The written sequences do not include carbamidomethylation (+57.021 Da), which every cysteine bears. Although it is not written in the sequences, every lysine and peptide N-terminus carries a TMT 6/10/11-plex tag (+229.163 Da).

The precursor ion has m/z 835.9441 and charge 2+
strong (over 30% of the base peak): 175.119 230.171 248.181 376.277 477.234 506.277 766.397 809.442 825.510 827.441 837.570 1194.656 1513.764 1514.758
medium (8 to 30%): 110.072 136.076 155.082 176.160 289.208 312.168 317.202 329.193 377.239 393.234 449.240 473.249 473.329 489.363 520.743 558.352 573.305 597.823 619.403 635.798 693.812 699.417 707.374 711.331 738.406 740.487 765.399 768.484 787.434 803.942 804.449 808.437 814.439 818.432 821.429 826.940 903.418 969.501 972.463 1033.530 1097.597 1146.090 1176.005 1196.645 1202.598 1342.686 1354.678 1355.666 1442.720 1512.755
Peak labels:
175.119 y1
230.171 whole tag
289.208 a1
312.168 y3-17
317.202 b1
329.193 y3
449.240 a2
473.249 y5
477.234 b2
597.823 y12^2+
699.417 y7
826.940 p-18^2+
827.441 p-18^2+ iso1
972.463 b7
1097.597 y11
1194.656 y12
1342.686 b11
1354.678 y13
Proposed sequence: SCPPTAELLGSPGR (99%)
Molecular formula: C68[13C]4H120N19[15N]O23S
Mass error: +4.5 ppm
Share of listed intensity explained: 35%
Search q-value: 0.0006
From protein: Glutathione peroxidase 3 (Gpx3, P23764)
Specificity: one end was not made by the enzyme
Order not shown by the fragments: P4-E7, G10-S11, P12-G13

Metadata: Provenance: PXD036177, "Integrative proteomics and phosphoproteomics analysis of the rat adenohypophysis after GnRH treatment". Organism: Rattus norvegicus. Sample conditions: material: adenohypophysis; multiplexed conditions: negative control and GnRH (gonadorelin) treated. The enzyme used for digestion was trypsin. Measured on Q Exactive HF (HCD).